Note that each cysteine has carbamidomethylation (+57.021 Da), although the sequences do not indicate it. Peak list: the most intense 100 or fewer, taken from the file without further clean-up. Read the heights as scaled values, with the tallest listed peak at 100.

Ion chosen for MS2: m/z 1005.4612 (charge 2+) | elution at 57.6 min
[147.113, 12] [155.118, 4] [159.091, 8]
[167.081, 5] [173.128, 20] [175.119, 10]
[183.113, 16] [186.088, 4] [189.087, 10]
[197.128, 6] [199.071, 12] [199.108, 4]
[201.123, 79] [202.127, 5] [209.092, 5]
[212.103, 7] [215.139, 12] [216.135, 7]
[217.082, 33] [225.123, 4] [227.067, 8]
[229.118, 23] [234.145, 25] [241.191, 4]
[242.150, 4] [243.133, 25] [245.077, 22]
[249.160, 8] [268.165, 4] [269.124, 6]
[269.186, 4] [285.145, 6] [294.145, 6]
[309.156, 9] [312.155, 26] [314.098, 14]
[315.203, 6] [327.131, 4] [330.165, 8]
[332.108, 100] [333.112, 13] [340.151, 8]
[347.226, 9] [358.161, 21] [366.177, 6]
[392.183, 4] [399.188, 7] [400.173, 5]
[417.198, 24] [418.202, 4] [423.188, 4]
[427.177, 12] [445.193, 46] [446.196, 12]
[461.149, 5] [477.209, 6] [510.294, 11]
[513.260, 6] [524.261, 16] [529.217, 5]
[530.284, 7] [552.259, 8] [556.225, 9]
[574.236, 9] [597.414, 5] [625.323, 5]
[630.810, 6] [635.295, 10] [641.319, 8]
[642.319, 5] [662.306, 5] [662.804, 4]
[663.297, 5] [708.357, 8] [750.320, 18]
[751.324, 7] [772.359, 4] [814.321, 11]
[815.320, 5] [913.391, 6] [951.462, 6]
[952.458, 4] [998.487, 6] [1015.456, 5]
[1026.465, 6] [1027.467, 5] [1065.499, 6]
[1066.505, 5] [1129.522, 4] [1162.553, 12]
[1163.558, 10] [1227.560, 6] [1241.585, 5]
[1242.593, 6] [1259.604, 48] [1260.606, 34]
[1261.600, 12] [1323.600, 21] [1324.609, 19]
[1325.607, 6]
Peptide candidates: {"ISEDIEPPNGWM(ox)DYLSK": "98%"}
Monoisotopic mass: 2008.9088 Da
Precursor error: -0.5 ppm
Explained intensity: 61%
Bonds covered: 11 of 16
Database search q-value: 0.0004
Order not shown by the fragments: I1-S2, I5-E6, P7-N9, G10-W11
Annotation:
147.113 → y1
159.091 → W immonium
173.128 → a2
183.113 → b2-H2O
201.123 → b2
202.127 → b2 13C
216.135 → y2-H2O
234.145 → y2
269.124 → internal PNG
309.156 → internal PPN
312.155 → b3-H2O
314.098 → internal SED-H2O
330.165 → b3
332.108 → internal SED
333.112 → internal SED 13C
340.151 → internal EDI-H2O
347.226 → y3
358.161 → internal EDI
366.177 → internal PPNG
392.183 → internal DYL
417.198 → a4
418.202 → a4 13C
445.193 → b4
446.196 → b4 13C
510.294 → y4
552.259 → internal PPNGW
625.323 → y5
662.306 → y11++
662.804 → y11++ 13C
708.357 → y6-CH4SO
772.359 → y6
951.462 → y8-CH4SO
952.458 → y8-CH4SO 13C
1015.456 → y8
1065.499 → y9-CH4SO
1066.505 → y9-CH4SO 13C
1162.553 → y10-CH4SO
1163.558 → y10-CH4SO 13C
1259.604 → y11-CH4SO
1260.606 → y11-CH4SO 13C
1261.600 → y11-CH4SO 13C2
1323.600 → y11
1324.609 → y11 13C
1325.607 → y11 13C2

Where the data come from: Protein cleavage by trypsin. The spectra were recorded with HCD fragmentation.